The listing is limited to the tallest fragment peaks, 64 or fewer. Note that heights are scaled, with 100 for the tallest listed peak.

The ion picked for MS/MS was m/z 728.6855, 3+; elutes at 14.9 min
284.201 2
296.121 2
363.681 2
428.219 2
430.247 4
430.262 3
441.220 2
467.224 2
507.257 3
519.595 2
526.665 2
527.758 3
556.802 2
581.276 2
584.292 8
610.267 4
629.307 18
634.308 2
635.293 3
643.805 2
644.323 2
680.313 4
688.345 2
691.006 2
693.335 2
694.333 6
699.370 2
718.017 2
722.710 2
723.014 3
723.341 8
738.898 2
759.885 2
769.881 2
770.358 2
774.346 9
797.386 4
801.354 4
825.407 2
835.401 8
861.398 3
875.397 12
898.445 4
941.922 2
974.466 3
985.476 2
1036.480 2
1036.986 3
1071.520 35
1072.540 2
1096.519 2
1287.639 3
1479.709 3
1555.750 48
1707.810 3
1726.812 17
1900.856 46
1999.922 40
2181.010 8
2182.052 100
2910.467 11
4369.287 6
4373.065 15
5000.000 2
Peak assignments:
mz,ion
774.346,y7
875.397,y8
974.466,y9
1071.520,y10
643.805,y12++
694.333,y13++
1555.750,y15
835.401,y16++
1726.812,y17
1900.856,y18
1999.922,y19
284.201,b3
629.307,b6
898.445,b9
985.476,b10
635.293,y12-NH3++
941.922,y18-H2O++
1096.519,b11-NH3
723.014,parent-NH3+++
Plausible peptides: {"LAVC[Propionamide]GNPATSQPVTSSNHSSR": "probable, 90%"}
PTMs: propionamide on C4; Elemental formula: C88H146N30O33S; Calculated mass: 2183.0389 Da; Error: -1.9 ppm; Backbone bonds with an ion: 12 of 20

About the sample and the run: The sample originates from Mus musculus. Cell lysis, YBX1 immunoprecipitation, SDS-PAGE, in-gel reduction (DTT), alkylation (iodoacetamide) and trypsin digestion, peptide extraction with acetonitrile/formic acid; LC-MS/MS on Q Exactive HF. Recorded for this sample: material: bone marrow myeloma cells; treatment: immunoprecipitation with anti-YBX1 antibody; extract: YBX1 immunoprecipitate, in-gel trypsin digest. The digesting enzyme was trypsin. Acquisition details: instrument Q Exactive HF, fragmentation CID.